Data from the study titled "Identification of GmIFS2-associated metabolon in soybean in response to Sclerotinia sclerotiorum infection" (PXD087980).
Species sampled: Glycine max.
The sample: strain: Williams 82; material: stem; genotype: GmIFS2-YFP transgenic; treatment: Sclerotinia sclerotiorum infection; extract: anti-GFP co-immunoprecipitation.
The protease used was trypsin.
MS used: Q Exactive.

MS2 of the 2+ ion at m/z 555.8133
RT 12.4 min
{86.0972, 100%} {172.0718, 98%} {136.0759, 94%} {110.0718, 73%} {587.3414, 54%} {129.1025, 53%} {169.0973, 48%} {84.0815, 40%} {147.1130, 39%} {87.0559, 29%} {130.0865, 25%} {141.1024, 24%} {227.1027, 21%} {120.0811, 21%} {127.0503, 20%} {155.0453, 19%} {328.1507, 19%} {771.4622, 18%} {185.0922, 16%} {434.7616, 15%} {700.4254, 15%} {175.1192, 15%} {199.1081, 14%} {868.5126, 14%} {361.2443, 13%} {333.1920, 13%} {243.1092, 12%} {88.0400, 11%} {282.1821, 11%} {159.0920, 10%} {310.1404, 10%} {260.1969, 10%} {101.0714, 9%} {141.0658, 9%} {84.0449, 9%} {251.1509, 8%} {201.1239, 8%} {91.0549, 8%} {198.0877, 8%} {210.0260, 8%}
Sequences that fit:
- GNAPALPETLK [0.99]
Molecular formula: C49H83N13O16; Precursor mass error: +3.6 ppm; Bonds covered: 8 of 10; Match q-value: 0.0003; Precursor neutral mass: 1109.612 Da
Peak annotations: imm E-H2O 84.04; imm K-NH3 84.08; imm L/I 86.10; imm N 87.06; y1-H2O 129.10; y1-NH3 130.09; internal AP-CO 141.10; y1 147.11; b2-NH3 155.05; internal AP 169.10; b2 172.07; internal PE-CO 199.11; internal PE 227.10; b3 243.11; y2 260.20; internal PAL 282.18; internal PET-H2O 310.14; internal PET 328.15; y3 361.24; y8^2 434.76; y5 587.34; y6 700.43; y7 771.46; y8 868.51